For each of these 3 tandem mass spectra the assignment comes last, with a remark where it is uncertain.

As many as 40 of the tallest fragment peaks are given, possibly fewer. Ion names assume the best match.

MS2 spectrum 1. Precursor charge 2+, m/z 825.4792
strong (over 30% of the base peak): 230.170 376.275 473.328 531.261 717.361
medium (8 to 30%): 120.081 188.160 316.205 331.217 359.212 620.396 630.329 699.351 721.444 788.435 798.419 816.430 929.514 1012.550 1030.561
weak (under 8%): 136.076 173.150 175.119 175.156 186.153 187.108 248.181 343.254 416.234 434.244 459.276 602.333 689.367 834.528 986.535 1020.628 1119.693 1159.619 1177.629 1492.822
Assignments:
376.28: y1
473.33: y2
620.40: y3
1020.63: y7
1119.69: y8
359.21: b1
416.23: b2
531.26: b3
630.33: b4
1030.56: b8
1177.63: b9
1012.55: b8-H2O
1159.62: b9-H2O
331.22: a1
602.33: a4
120.08: imm F
230.17: cleaved tag
Possible identities: {"[TMT6plex]-EGDVLLSSFPK[TMT6plex]": "probable"}

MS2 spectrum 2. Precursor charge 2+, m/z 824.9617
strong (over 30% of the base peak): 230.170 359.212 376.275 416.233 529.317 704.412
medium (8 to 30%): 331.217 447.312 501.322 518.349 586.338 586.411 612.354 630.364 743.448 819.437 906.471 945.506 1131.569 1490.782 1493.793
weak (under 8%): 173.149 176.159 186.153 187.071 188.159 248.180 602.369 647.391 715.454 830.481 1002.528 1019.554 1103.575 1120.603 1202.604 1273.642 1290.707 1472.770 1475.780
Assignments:
376.28: y1
704.41: y4
819.44: y5
906.47: y6
1019.55: y7
1120.60: y8
1290.71: y10
359.21: b1
416.23: b2
529.32: b3
630.36: b4
743.45: b5
830.48: b6
945.51: b7
1273.64: b10
1002.53: y7-NH3
1103.58: y8-NH3
612.35: b4-H2O
331.22: a1
501.32: a3
602.37: a4
715.45: a5
187.07: internal DA
230.17: cleaved tag
Possible identities: {"[TMT6plex]-EGLTLSDAEQK[TMT6plex]": "confident"}

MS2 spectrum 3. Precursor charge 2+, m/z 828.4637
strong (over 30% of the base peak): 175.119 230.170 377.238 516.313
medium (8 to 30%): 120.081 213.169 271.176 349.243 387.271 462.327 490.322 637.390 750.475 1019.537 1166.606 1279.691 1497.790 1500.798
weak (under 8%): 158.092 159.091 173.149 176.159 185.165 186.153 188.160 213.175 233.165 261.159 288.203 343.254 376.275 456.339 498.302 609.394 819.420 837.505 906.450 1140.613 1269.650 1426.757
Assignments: no ion series assigned
Possible identities: unknown

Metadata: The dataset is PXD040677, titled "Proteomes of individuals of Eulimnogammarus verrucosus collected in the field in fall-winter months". Recorded for this sample: organism: Eulimnogammarus verrucosus; material: whole body; setting: lake littoral, field collected. Cleavage enzyme: trypsin. Source instrument: Q Exactive HF. Fragments with a clear isotope pattern were recalculated as singly charged ions.